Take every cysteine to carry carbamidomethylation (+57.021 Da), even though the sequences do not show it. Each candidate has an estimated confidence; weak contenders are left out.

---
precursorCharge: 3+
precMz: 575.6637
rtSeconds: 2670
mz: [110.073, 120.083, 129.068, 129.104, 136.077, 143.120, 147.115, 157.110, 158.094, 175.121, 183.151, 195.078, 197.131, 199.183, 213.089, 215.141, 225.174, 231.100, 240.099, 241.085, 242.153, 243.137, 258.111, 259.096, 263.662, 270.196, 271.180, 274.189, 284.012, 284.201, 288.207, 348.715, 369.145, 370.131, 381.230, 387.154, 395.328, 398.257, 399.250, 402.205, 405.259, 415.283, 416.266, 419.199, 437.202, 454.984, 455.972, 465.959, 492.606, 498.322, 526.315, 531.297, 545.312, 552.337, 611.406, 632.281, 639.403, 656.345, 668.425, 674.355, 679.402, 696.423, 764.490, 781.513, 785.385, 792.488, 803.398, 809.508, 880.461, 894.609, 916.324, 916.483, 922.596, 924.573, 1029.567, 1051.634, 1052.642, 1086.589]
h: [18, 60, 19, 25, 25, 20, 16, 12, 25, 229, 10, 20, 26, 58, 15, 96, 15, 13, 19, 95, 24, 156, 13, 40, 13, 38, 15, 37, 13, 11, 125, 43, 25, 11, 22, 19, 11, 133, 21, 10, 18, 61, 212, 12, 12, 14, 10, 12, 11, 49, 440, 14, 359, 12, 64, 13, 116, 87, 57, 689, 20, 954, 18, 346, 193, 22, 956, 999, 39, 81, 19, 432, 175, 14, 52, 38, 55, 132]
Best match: RLQQLGLLEEEQLR 0.99
Matched intensity: 90%
Explained peaks: 809.508 [b7]; 803.398 [y6]; 696.423 [b6]; 674.355 [y5]; 526.315 [b4]; 916.483 [y7]; 545.312 [y4]; 781.513 [a7]; 175.121 [y1]; 416.266 [y3]; 785.385 [y6-18]; 922.596 [b8]; 243.137 [int LE]; 398.257 [b3]; 1086.589 [y9]; 288.207 [y2]; 639.403 [b5]; 215.141 [int LE-28]; 241.085 [int EE-18]; 656.345 [y5-18]; 611.406 [a5]; 668.425 [a6]; 1029.567 [y8]; 498.322 [a4]; 348.715 [b6^2+]; 259.096 [int EE]; 270.196 [b2]; 1051.634 [b9]; 158.094 [y1-17]; 369.145 [int EEQ-18]; 242.153 [int LQ]; 381.230 [b3-17]; 792.488 [b7-17]; 679.402 [b6-17]; 387.154 [int EEQ]; 240.099 [int EQ-18]; 405.259 [b7^2+]; 271.180 [y2-17]; 258.111 [int EQ]; 231.100 [int EE-28]; 263.662 [b4^2+]; 157.110 [y1-18]; 284.201 [int LGL]; 402.205 [y6^2+]

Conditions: The biological material was derived from Homo sapiens. The spectra were recorded with HCD fragmentation.